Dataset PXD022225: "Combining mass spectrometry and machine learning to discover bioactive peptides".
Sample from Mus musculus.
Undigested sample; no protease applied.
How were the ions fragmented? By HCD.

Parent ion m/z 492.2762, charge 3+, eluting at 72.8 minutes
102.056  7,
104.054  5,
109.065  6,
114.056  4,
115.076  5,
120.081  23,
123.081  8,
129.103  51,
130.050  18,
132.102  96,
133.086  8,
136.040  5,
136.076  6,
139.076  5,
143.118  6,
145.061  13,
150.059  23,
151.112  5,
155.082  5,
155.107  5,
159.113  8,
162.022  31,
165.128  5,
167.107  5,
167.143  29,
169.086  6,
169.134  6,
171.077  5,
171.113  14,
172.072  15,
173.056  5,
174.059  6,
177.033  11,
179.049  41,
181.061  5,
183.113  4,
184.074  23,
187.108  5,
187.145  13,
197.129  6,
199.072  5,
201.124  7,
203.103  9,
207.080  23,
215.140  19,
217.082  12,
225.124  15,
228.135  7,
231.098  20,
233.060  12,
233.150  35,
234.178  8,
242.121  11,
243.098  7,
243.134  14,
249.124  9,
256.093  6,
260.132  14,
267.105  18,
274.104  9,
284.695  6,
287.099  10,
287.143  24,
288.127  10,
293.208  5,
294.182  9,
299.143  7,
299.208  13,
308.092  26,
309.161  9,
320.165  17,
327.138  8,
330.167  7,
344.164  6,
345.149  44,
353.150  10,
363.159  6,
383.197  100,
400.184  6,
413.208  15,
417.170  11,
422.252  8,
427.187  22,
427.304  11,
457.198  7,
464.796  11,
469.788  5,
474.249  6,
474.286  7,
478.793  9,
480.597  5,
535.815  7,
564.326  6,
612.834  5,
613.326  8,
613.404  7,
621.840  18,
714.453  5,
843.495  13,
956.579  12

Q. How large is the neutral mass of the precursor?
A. Take the m/z, subtract 1.00728, multiply what remains by 3, and you get 1473.807 Da.

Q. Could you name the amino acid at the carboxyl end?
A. Leucine or isoleucine [L/I].

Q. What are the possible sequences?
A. KGIKSVTELNGDTI
Certainty: 0.99
Other candidates: none close

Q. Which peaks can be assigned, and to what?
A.
- 102.056: immonium E
- 132.102: y1
- 215.140: y2-H2O
- 233.150: y2
- 256.093: int(GDT-H2O)
- 274.104: int(GDT)
- 287.099: int(NGD)
- 299.208: b3
- 330.167: y3-H2O
- 400.184: int(LNGD)
- 422.252: b8^2
- 427.304: b4
- 469.788: b9-H2O^2
- 478.793: b9^2
- 535.815: b10^2
- 564.326: b11^2
- 612.834: b12-H2O^2
- 613.326: b12-NH3^2
- 613.404: b6
- 621.840: b12^2
- 714.453: b7
- 843.495: b8
- 956.579: b9

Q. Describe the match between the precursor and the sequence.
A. Error in ppm: +2.0 (calculated m/z 492.2752).